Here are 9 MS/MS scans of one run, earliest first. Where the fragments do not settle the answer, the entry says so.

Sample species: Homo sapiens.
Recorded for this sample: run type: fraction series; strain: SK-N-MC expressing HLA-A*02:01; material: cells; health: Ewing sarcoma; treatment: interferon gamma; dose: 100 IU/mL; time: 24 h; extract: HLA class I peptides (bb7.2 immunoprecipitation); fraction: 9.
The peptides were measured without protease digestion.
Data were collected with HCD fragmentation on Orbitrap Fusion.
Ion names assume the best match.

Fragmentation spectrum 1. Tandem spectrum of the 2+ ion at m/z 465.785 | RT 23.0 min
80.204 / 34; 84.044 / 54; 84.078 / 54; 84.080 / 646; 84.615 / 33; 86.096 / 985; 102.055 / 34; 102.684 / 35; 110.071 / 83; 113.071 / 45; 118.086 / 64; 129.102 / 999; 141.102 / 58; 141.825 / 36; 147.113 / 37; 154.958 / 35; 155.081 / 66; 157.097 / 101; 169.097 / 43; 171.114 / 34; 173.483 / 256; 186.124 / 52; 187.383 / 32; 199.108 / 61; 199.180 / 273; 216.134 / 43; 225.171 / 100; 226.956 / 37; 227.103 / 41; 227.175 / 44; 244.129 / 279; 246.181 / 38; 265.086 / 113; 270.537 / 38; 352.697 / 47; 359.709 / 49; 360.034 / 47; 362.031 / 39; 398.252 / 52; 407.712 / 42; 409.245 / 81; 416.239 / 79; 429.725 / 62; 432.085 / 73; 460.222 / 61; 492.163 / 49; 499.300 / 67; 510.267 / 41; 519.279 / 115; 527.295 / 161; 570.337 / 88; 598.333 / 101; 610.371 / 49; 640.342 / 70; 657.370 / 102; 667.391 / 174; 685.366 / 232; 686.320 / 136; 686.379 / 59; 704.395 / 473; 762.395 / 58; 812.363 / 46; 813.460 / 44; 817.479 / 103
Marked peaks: nothing assigned
Sequences that fit: unidentified

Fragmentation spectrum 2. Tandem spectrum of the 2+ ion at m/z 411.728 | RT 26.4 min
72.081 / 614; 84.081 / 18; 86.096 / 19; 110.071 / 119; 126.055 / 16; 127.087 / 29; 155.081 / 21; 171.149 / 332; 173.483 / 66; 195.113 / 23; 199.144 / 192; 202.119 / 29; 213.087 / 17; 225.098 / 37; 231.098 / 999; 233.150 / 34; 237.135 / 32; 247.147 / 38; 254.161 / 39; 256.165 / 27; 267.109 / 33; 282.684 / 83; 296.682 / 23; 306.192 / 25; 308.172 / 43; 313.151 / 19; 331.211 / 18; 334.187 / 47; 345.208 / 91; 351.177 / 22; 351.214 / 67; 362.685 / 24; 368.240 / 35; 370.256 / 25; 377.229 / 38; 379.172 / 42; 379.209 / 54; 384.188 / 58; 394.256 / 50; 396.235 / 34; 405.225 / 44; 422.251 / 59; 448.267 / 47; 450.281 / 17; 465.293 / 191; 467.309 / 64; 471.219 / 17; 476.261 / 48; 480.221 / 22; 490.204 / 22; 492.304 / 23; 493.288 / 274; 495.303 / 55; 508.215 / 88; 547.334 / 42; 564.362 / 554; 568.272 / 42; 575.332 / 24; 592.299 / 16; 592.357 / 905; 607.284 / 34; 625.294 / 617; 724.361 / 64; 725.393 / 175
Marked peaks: {"72.081": "Imm-V", "195.113": "b2", "213.087": "y2-H2O", "231.098": "y2", "247.147": "b5++", "254.161": "int PR", "296.682": "b6++", "334.187": "b3-NH3", "345.208": "b7++", "351.214": "b3", "394.256": "a4", "396.235": "int PRAA", "405.225": "b4-NH3", "422.251": "b4", "465.293": "a5", "476.261": "b5-NH3", "493.288": "b5", "495.303": "int PRAAV", "564.362": "a6", "575.332": "b6-NH3", "592.357": "b6", "725.393": "y7"}
Sequences that fit:
- PPRAAVPD (95%)
Mods: none

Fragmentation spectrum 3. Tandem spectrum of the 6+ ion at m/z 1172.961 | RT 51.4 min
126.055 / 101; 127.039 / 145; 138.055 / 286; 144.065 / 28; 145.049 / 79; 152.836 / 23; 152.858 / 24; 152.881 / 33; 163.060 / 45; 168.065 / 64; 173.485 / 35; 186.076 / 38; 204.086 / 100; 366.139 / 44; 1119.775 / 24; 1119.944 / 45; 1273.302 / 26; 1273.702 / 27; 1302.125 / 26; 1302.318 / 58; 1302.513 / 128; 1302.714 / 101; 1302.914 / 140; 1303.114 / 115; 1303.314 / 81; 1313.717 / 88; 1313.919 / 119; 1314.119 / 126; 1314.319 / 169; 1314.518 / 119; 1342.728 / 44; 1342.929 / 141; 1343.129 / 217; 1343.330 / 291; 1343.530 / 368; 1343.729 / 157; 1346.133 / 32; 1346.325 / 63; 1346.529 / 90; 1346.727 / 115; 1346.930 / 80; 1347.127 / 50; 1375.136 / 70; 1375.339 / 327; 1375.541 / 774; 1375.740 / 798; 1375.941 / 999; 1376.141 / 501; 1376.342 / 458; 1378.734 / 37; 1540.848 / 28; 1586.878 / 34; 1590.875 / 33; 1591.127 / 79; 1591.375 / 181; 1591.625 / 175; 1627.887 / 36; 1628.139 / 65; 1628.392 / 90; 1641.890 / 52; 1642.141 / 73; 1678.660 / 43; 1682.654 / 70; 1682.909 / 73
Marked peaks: nothing assigned
Sequences that fit: unassigned

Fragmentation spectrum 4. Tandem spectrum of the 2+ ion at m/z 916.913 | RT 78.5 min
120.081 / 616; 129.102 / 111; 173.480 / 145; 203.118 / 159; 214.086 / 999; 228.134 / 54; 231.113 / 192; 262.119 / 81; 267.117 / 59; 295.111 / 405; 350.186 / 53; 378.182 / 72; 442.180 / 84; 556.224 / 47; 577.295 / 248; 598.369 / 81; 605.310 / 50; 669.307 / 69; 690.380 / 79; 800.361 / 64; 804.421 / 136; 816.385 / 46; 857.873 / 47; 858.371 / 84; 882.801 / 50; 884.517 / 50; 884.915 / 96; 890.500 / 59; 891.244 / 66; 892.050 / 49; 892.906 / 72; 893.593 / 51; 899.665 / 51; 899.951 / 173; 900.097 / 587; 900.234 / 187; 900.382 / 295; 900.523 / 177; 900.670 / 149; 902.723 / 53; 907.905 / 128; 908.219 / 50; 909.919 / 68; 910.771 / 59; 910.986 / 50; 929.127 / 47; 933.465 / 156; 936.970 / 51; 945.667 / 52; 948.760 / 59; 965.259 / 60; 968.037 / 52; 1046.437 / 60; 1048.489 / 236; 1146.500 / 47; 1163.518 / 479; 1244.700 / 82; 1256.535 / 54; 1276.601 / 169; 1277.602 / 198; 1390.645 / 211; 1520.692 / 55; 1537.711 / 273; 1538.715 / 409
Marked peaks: nothing assigned
Sequences that fit: unknown

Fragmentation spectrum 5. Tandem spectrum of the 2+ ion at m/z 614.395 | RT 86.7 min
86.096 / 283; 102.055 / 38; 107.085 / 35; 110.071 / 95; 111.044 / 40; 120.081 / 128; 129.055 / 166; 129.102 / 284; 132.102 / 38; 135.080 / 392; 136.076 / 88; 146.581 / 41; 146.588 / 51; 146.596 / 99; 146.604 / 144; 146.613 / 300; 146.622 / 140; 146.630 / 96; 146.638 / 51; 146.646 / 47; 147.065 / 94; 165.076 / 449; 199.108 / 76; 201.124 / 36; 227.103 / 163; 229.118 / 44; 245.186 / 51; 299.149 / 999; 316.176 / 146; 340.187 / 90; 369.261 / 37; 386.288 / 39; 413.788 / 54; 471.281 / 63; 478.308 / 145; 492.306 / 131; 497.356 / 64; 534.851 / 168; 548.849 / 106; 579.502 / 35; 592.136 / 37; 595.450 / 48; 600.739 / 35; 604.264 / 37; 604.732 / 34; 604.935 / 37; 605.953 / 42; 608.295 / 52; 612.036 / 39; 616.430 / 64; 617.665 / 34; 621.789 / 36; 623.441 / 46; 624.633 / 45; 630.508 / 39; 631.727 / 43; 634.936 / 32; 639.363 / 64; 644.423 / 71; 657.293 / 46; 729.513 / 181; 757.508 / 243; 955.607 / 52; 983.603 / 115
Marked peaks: {"86.096": "Imm-L/I", "102.055": "Imm-E", "120.081": "Imm-F", "132.102": "y1", "245.186": "y2", "369.261": "b3", "471.281": "y4", "492.306": "b8++", "497.356": "b4", "548.849": "b9++", "616.430": "a5", "644.423": "b5", "729.513": "a6", "757.508": "b6", "955.607": "a8", "983.603": "b8"}
Sequences that fit:
- RLVKFLPEIL (95%)
Mods: none

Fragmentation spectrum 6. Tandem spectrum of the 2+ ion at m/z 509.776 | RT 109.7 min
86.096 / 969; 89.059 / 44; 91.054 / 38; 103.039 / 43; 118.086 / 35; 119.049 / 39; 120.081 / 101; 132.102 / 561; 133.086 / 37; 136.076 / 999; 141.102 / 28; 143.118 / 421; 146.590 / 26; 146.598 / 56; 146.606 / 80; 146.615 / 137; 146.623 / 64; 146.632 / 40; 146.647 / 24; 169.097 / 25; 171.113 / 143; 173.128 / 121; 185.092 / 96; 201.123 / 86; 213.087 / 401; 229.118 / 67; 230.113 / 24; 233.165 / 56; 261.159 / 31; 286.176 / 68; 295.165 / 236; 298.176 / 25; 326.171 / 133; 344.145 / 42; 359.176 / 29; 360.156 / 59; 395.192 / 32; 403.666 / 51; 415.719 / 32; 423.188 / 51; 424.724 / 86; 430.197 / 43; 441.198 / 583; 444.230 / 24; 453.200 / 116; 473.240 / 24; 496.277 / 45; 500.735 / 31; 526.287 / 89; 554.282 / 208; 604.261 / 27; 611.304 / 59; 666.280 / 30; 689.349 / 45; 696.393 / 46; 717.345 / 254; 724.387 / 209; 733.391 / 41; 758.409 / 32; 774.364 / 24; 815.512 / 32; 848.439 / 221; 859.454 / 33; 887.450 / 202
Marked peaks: {"86.096": "Imm-L/I", "132.102": "y1", "136.076": "Imm-Y", "143.118": "a2", "171.113": "b2", "185.092": "int PD-CO", "201.123": "int DL-CO", "213.087": "int PD", "229.118": "int DL", "295.165": "y2", "326.171": "int LPD", "344.145": "int DLD", "441.198": "int PDLD", "496.277": "b5", "554.282": "int PDLDI", "611.304": "b6", "696.393": "a7", "717.345": "int PDLDIY", "724.387": "b7", "848.439": "y7", "859.454": "a8", "887.450": "b8"}
Sequences that fit:
- GLPDLDIYL (85%)
Mods: none

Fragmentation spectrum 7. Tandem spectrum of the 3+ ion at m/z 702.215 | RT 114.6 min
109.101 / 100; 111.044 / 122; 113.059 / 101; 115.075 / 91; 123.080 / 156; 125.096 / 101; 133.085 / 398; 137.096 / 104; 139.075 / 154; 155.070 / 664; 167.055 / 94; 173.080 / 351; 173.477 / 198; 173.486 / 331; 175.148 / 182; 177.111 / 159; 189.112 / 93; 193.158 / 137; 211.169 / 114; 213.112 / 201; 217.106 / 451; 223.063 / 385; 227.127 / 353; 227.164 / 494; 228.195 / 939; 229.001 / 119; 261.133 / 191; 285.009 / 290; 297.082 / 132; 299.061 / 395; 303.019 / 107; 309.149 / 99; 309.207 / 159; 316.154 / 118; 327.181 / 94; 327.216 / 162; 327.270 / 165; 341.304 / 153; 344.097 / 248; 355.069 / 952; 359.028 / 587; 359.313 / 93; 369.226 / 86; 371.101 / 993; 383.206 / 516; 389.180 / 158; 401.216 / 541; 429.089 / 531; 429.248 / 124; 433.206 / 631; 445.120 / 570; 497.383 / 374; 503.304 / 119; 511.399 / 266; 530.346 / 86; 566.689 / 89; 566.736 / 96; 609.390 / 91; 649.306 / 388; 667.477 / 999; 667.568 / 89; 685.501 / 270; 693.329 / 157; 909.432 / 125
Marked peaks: nothing assigned
Sequences that fit: unassigned

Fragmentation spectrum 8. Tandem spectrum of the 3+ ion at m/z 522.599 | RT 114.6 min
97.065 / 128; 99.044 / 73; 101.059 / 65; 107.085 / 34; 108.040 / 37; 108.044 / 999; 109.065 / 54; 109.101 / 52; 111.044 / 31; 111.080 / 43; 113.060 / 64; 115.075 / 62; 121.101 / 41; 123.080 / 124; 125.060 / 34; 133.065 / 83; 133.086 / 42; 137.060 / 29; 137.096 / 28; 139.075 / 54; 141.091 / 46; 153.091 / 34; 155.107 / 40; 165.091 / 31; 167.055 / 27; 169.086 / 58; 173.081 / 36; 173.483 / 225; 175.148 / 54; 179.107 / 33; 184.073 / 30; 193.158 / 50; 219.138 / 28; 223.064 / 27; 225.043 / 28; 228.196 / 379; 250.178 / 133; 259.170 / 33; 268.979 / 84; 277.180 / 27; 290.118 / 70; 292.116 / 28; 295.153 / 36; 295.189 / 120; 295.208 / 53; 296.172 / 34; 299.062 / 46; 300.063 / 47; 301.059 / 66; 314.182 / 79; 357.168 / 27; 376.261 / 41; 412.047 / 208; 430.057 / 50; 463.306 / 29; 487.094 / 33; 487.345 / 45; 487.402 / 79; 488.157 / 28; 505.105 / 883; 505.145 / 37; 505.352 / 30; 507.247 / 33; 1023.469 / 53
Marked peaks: nothing assigned
Sequences that fit: unassigned

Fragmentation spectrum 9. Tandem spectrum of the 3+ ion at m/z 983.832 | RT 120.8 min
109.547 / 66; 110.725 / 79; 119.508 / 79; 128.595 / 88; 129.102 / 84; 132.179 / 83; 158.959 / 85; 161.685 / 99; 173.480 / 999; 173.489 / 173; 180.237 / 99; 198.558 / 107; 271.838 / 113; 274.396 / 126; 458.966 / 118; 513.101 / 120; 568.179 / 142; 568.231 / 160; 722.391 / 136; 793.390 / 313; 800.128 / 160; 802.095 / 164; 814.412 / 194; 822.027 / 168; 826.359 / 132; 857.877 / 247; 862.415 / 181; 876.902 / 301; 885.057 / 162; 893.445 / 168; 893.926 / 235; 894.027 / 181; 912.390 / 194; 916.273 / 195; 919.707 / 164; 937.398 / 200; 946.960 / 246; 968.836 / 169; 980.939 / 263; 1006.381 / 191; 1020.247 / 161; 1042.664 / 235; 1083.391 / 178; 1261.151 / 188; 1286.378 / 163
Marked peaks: nothing assigned
Sequences that fit: no confident match